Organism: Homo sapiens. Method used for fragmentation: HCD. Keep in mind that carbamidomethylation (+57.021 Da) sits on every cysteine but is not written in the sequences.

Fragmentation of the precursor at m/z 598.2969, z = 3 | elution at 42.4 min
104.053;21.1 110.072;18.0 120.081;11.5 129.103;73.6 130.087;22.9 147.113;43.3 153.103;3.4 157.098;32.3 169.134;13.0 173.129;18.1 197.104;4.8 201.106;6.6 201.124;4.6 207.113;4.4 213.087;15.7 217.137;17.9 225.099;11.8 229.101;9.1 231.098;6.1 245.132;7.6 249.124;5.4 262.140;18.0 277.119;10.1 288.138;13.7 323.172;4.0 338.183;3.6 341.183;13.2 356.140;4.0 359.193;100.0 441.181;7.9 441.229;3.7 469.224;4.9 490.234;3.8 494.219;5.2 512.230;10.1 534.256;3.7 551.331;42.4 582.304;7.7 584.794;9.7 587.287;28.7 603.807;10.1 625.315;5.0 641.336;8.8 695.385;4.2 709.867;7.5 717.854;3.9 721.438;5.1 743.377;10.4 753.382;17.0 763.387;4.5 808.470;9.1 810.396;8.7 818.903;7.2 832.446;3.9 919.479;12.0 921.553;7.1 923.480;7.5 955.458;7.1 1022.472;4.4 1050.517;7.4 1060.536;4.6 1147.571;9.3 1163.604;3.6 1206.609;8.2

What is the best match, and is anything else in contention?
1. [Carbamyl]-LMSHLGRPDGVPMPDK (99%)

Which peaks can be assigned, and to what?
immonium M (104.053), immonium H (110.072), a1 (129.103), y1-NH3 (130.087), y1 (147.113), b1 (157.098), SH-CO internal (197.104), PM-CO internal (201.106), PD internal (213.087), SH internal (225.099), PM internal (229.101), y2 (262.140), b2 (288.138), SHL internal (338.183), y3-H2O (341.183), MSH internal (356.140), y3 (359.193), PMPD internal (441.181), y9-H2O²⁺ (469.224), y4 (490.234), b4-H2O (494.219), b4 (512.230), y11²⁺ (584.794), y5 (587.287), b11²⁺ (603.807), b5 (625.315), y12²⁺ (641.336), y13²⁺ (709.867), b13²⁺ (717.854), y7 (743.377), y14²⁺ (753.382), y15-NH3²⁺ (810.396), y15²⁺ (818.903), y9 (955.458), b9 (1050.517), b11 (1206.609)

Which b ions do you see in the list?
b1, b2, b4, b5, b9, b11 and b13.

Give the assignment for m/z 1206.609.
mz=1206.609; ion=b11; description=the first 11 residues (LMSHLGRPDGV), charge 1+

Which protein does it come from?
Phosphoglycerate kinase 1 (PGK1, P00558), residues 60 to 75; the same sequence is also encoded elsewhere (other genes: 1).